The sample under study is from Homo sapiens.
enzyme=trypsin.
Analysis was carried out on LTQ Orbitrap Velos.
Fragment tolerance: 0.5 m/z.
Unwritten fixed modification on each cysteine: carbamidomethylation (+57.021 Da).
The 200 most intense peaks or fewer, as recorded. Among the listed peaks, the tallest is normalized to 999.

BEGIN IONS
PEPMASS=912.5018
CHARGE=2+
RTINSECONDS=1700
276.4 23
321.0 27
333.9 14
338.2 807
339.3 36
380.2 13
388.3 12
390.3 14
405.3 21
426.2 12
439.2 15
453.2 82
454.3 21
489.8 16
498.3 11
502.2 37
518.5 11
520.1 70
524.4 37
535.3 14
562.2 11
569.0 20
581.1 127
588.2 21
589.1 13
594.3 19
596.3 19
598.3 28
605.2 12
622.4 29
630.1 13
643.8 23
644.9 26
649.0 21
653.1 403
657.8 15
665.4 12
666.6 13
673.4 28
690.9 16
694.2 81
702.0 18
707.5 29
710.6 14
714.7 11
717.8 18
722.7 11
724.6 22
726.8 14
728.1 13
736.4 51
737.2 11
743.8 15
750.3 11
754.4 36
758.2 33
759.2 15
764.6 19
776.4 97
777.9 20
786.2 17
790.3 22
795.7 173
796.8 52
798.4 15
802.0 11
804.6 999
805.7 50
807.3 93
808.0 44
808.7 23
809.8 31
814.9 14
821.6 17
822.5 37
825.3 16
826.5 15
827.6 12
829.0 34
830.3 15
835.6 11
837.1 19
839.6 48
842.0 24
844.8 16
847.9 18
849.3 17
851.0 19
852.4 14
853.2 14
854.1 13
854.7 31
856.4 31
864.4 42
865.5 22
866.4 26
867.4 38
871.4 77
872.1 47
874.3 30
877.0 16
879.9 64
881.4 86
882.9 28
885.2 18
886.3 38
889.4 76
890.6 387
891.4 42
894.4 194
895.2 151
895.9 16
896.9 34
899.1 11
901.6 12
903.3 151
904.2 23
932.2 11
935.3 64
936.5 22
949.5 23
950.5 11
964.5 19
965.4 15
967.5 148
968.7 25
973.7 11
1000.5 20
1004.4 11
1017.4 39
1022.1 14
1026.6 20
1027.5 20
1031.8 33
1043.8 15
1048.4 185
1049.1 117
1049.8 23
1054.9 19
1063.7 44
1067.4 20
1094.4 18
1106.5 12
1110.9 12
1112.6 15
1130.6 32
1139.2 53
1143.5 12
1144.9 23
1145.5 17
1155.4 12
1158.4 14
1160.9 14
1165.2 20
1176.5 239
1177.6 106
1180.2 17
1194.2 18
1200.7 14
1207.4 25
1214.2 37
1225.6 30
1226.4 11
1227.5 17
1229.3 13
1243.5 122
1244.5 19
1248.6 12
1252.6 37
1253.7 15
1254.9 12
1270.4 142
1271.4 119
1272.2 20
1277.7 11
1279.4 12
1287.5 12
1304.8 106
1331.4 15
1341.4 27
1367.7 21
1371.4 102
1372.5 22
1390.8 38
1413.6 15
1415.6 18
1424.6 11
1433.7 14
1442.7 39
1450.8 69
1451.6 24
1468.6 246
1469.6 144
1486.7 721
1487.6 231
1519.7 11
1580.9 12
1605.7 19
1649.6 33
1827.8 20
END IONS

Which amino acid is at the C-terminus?
R, that is, arginine.

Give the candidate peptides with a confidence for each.
TDTSDKKLQLIKDYR
Conf.: firm, 99%
Close rivals: none close

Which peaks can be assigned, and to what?
ion	m/z
y2-NH3	321.0
y2	338.2
y3	453.2
y3 13C	454.3
b5	520.1
y4	581.1
y10++	653.1
y5	694.2
b7-H2O	758.2
b7	776.4
y6-NH3	790.3
y13++	804.6
y6	807.3
b8-H2O	871.4
b8	889.4
parent-H2O++	903.3
y7	935.3
y7 13C	936.5
b9-NH3	1000.5
b9	1017.4
y8	1048.4
b10	1130.6
y9	1176.5
y9 13C	1177.6
b11-H2O	1225.6
b11-H2O 13C	1226.4
b11	1243.5
b11 13C	1244.5
y10	1304.8
b12	1371.4
b12 13C	1372.5
b13-H2O	1468.6
b13	1486.7
b13 13C	1487.6
b14	1649.6

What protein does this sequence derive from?
14-3-3 protein theta (YWHAQ, P27348), residues 69 to 83.